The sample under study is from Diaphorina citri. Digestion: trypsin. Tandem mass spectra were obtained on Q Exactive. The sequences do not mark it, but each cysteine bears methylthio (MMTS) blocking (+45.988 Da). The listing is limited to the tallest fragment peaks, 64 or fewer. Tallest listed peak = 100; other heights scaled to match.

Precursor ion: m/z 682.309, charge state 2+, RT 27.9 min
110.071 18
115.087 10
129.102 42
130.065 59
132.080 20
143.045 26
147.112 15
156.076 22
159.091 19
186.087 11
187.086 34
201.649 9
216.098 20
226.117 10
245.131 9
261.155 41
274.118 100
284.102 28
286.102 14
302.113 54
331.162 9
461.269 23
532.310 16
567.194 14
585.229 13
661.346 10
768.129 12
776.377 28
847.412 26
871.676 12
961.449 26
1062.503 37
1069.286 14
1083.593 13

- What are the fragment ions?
  * 147.11 = y1
* 261.16 = y2
* 461.27 = y4
* 532.31 = y5
* 661.35 = y6
* 776.38 = y7
* 847.41 = y8
* 961.45 = y9
* 1062.50 = y10
* 302.11 = b2
* 129.10 = y1-H2O
* 284.10 = b2-H2O
* 274.12 = a2
* 186.09 = internal NA
* 216.10 = internal TN
* 159.09 = imm. W

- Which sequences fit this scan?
  DWTNADEATVNK
Reliability: 99%

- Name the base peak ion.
  For m/z 274.118, the assignment is a2: the first 2 residues (DW), charge 1+, minus CO.